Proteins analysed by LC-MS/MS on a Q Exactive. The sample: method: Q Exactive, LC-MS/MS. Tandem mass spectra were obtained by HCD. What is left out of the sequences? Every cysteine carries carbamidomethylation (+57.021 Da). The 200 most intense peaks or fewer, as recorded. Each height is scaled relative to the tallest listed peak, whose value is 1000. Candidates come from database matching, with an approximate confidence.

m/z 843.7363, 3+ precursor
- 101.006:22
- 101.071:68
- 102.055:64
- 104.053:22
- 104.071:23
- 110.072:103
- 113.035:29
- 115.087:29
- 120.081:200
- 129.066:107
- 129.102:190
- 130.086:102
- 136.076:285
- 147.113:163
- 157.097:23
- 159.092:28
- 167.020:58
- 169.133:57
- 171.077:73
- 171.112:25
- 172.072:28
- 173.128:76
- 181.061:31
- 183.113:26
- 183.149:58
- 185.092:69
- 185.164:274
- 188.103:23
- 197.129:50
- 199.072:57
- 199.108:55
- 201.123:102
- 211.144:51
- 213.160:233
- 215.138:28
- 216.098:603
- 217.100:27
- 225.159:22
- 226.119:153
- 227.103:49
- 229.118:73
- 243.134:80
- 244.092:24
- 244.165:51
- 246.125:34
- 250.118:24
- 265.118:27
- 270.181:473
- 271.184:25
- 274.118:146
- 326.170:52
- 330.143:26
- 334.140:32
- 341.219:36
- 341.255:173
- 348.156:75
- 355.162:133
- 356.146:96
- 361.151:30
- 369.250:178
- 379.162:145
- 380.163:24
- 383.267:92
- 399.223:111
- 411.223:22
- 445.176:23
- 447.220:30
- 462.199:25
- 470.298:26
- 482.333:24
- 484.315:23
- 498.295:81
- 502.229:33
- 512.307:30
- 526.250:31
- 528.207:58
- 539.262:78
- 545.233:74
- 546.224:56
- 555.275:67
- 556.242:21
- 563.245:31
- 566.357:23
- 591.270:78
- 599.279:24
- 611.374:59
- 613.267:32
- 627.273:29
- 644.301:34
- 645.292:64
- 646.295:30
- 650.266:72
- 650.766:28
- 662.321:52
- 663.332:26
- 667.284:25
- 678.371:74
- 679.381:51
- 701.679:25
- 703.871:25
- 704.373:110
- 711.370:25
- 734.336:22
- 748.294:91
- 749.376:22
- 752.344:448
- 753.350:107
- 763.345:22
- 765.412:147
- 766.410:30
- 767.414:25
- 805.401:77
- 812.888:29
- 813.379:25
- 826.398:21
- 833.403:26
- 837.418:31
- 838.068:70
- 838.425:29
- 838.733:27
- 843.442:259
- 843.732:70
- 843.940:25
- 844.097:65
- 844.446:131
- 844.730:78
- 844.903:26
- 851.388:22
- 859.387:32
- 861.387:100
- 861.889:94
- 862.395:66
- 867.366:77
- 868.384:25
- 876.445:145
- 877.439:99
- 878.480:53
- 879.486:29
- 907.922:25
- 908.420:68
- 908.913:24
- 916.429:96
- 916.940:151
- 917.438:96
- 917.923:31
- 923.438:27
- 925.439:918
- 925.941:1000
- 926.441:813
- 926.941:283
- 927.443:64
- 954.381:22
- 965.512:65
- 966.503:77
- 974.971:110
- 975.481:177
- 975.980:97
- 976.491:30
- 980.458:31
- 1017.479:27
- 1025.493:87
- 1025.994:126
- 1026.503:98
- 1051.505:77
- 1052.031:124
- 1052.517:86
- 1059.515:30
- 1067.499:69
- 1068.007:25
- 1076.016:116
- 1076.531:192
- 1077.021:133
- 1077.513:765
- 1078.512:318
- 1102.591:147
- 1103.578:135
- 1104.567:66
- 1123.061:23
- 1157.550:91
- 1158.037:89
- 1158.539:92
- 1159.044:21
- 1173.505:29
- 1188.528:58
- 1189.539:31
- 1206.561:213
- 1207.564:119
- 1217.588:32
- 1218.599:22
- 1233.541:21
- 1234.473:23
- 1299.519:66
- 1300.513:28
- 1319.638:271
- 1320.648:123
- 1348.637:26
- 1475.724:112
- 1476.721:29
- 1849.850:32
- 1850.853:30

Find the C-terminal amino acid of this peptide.
Lysine, i.e. K.

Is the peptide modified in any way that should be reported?
Nope.

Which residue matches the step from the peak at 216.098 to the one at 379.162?
Peak-to-peak difference 163.064; matches tyrosine (Y), residue mass 163.063.

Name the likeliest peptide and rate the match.
TNYTTVPQEFMDHSISPFMRK (confidence 99%)

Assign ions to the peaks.
925.94 y15 2+ M+1
925.44 y15 2+
926.44 y15 2+ M+2
216.10 b2
136.08 immonium Y
926.94 y15 2+ M+3
120.08 immonium F
129.10 y1-H2O
147.11 y1
916.94 y15-NH3 2+
765.41 y6
1102.59 y9
379.16 b3
355.16 int. PQE
1025.99 y17 2+ M+1
1076.02 y18 2+
399.22 int. TTVP
974.97 y16 2+
110.07 immonium H
130.09 y1-NH3
1026.50 y17 2+ M+2
916.43 y15-H2O 2+
917.44 y15-NH3 2+ M+1
748.29 int. PQEFMD
1157.55 y19 2+
1025.49 y17 2+
678.37 y5
843.73 prec 3+
838.07 prec-NH3 3+
1067.50 y18-NH3 2+
101.07 immonium Q
965.51 y8
102.06 immonium E
199.07 b2-NH3
878.48 y7
662.32 b6-H2O
502.23 int. PQEF
1849.85 y15
1217.59 y10
563.25 b5-H2O
361.15 b3-H2O
766.41 y6 M+1
1850.85 y15 M+1
879.49 y7 M+1
812.89 y13 2+
217.10 b2 M+1
1348.64 y11
1068.01 y18-NH3 2+ M+1
767.41 y6 M+2
462.20 b4-H2O
868.38 y14-NH3 2+
380.16 b3 M+1
188.10 a2
1218.60 y10 M+1
104.05 immonium M

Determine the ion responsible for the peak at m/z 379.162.
m/z 379.162: b3, the first 3 residues (TNY), charge 1+.

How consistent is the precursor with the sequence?
Calculated m/z: 843.7349; error: +1.7 ppm.

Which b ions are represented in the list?
b2 and b3.